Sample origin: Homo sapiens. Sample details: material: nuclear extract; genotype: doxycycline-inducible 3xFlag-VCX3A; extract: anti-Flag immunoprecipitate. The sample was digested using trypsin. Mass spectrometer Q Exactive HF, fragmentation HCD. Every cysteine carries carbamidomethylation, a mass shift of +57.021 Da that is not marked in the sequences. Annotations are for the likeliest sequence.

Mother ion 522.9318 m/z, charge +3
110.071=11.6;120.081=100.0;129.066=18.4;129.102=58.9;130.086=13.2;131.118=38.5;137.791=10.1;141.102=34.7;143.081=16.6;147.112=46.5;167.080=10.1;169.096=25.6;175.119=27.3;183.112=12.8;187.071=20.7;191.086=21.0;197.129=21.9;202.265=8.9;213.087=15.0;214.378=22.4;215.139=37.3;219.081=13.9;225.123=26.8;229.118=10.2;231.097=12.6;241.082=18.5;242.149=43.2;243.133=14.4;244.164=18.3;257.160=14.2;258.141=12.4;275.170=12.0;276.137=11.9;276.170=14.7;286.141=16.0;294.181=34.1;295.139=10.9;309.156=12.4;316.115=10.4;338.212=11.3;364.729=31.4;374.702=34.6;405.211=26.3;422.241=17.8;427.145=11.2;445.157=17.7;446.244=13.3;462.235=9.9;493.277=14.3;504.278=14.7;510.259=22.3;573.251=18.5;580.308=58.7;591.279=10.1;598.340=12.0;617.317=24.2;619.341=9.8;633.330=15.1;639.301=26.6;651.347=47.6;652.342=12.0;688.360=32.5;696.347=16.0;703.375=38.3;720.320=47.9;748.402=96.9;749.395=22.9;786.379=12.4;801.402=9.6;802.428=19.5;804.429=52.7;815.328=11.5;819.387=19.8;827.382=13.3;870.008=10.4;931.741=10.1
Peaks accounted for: y1 (147.112) | y2 (275.170) | y3 (422.241) | y4 (493.277) | y5 (580.308) | y6 (651.347) | y7 (748.402) | y7 2+ (374.702) | b2 (276.170) | b3 (405.211) | b5 (591.279) | b6 (720.320) | b7 (819.387) | y1-H2O (129.102) | y1-NH3 (130.086) | y2-H2O (257.160) | y2-NH3 (258.141) | y6-H2O (633.330) | int. GEV (286.141) | int. EEG (316.115) | int. EEGE (445.157) | immonium F (120.081)
Call: FKEEGEVPASAFQK
Certainty: secure, 99%
Next best: none in contention
Chemical formula: C71H107N17O23 | Monoisotopic mass: 1565.7726 Da | Precursor mass error: +0.6 ppm | Cleavages seen: 11 of 13 | Protein: Caveolae-associated protein 3 (CAVIN3, Q969G5) | Neutral mass: 1565.774 Da | Peptide ends: one end was not made by the enzyme | Order not fixed by the main ion series: F1-K2, E4-G5